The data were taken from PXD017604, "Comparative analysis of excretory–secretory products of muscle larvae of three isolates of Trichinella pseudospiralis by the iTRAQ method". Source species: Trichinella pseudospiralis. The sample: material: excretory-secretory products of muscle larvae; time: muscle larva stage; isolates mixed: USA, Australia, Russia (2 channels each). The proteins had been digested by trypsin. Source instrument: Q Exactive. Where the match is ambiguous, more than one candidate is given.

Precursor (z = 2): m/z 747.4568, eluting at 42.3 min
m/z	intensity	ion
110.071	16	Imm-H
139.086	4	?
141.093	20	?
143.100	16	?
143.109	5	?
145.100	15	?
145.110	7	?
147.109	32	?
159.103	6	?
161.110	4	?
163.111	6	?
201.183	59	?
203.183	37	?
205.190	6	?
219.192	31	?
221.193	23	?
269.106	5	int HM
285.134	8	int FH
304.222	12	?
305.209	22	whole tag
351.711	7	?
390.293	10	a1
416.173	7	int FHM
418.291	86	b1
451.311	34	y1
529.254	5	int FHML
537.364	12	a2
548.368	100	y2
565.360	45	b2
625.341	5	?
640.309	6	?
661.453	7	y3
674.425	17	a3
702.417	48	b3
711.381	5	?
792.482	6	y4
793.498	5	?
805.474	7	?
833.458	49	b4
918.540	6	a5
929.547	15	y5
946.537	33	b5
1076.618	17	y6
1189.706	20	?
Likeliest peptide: (itraq8)-LFHMLPK(itraq8) (high)
Molecular formula: C57[13C]14H116N16[15N]2O14S; Monoisotopic mass: 1492.9050 Da; Precursor mass error: -3.9 ppm; Explained intensity: 62%; Cleavages seen: 6 of 6; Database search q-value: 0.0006; Measured neutral mass: 1492.899 Da